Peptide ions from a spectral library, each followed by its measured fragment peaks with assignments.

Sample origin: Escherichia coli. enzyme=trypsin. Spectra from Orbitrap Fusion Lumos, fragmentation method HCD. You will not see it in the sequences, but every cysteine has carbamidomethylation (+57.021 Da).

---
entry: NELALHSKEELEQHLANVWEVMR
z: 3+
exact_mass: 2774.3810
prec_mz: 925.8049
mass_to_charge: [175.120, 178.284, 178.289, 216.099, 244.094, 357.178, 405.230, 428.215, 435.745, 456.248, 585.290, 627.827, 628.329, 642.313, 678.359, 692.356, 713.350, 720.352, 743.897, 756.377, 759.379, 761.382, 783.735, 796.459, 807.414, 812.418, 815.915, 819.420, 826.433, 829.913, 844.777, 845.110, 865.433, 872.457, 876.404, 877.448, 880.477, 880.916, 881.422, 886.456, 897.507, 904.468, 905.404, 907.491, 919.798, 920.132, 921.977, 922.478, 933.463, 979.496, 1004.502, 1028.530, 1049.527, 1117.586, 1118.056, 1174.597, 1186.594, 1210.116, 1218.569, 1236.127, 1254.646, 1264.665, 1394.705, 1521.758]
h: [13, 28, 87, 11, 25, 38, 10, 34, 26, 12, 10, 15, 17, 10, 14, 9, 9, 23, 11, 9, 12, 11, 14, 13, 13, 34, 21, 13, 26, 54, 14, 34, 16, 11, 9, 12, 9, 12, 15, 44, 13, 18, 10, 27, 19, 100, 18, 24, 28, 12, 99, 25, 43, 66, 39, 26, 12, 30, 16, 10, 29, 10, 13, 16]
ann: ["y(1)+", null, null, "a(2)+", "b(2)+", "b(3)+", "y(3)+", "b(4)+", null, null, null, "y(10)++", "y(10)++ M+1", null, "b(6)+", null, null, "y(5)+", null, "y(12)++", null, "b(13)++", null, null, null, null, null, "y(6)+", null, "b(14)++", "y(21)+++", "y(21)+++ M+1", null, null, null, "y(14)++", null, null, null, "b(15)++", null, null, null, null, "parent-H2O+++", "parent-NH3+++", "b(16)++", "b(16)++ M+1", "y(7)+", null, "y(8)+", "b(18)++", "y(17)++", "y(9)+", "y(18)++", "y(19)++", null, "y(20)++", null, null, "y(10)+", "b(11)+", null, "b(13)+"]
How sure: 0.99